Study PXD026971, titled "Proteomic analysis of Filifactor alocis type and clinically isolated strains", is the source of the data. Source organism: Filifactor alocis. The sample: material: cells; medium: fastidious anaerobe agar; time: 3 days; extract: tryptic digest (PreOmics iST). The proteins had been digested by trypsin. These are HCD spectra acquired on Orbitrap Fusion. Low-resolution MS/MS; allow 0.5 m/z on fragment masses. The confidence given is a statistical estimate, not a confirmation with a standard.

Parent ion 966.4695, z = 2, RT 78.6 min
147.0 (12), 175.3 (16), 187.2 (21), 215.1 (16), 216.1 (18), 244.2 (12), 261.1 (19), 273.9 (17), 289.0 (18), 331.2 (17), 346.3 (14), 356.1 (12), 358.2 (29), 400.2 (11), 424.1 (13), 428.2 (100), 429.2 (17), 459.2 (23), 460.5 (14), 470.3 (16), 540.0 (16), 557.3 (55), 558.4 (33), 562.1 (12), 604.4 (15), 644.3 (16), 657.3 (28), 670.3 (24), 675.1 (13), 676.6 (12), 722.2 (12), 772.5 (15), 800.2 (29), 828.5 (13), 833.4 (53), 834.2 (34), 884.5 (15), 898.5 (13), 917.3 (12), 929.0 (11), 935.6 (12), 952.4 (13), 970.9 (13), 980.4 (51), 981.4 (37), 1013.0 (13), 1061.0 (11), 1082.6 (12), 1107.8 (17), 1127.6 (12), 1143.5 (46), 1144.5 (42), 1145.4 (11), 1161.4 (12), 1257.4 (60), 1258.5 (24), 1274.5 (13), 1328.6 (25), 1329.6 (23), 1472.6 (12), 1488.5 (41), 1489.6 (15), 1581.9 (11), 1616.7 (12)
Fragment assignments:
- a2, 187.2
- b2, 215.1
- y2, 273.9
- y3, 331.2
- y4, 428.2
- y4 isotope, 429.2
- y5, 557.3
- b6-H2O, 657.3
- y6, 670.3
- b6, 675.1
- y7, 833.4
- y7 isotope, 834.2
- b8, 952.4
- y8, 980.4
- y8 isotope, 981.4
- y9, 1143.5
- y9 isotope, 1144.5
- y10, 1257.4
- y10 isotope, 1258.5
- y11, 1328.6
- y11 isotope, 1329.6
- y12, 1488.5
- y12 isotope, 1489.6
- y13, 1616.7
ID: TLTQC(cam)ANYFYIEPGVR
Confidence: 0.99
Elemental formula: C87H130N22O26S
Monoisotopic mass: 1930.9247 Da
Matched intensity: 57%
Source protein: Acetylornithine aminotransferase (argD, D6GTY0)
Protein positions: 75-90
Taxon: Filifactor alocis
Order not fixed by the main ion series: T1-L2, V15-R16